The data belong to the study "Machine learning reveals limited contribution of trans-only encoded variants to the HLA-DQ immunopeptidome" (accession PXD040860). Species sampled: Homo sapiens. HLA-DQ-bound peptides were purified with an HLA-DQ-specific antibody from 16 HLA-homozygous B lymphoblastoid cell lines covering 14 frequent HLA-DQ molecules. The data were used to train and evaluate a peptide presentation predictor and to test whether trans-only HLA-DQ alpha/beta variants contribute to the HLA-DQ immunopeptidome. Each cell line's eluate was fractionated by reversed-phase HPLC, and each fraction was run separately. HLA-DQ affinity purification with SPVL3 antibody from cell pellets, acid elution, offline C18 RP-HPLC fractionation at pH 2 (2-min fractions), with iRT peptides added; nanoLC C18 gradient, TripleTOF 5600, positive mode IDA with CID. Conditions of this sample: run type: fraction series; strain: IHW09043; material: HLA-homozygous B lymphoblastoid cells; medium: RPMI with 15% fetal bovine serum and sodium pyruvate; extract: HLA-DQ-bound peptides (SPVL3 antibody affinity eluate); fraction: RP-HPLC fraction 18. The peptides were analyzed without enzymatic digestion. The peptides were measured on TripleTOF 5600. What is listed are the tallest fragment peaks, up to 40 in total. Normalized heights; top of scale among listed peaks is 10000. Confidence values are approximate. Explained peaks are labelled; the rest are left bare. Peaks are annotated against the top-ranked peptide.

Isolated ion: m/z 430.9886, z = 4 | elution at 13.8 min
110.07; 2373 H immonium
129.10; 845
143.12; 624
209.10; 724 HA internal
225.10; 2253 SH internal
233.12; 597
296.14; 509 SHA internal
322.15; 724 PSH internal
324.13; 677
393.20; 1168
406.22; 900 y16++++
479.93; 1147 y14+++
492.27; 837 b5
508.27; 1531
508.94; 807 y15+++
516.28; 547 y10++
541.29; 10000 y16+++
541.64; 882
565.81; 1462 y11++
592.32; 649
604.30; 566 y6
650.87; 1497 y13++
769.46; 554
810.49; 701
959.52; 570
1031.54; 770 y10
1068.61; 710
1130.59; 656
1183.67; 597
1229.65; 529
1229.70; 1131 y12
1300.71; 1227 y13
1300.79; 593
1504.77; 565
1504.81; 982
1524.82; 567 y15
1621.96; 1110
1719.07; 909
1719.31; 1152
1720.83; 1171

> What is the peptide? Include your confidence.
1) VPSHAVVARTVGGKEDV, probability 0.99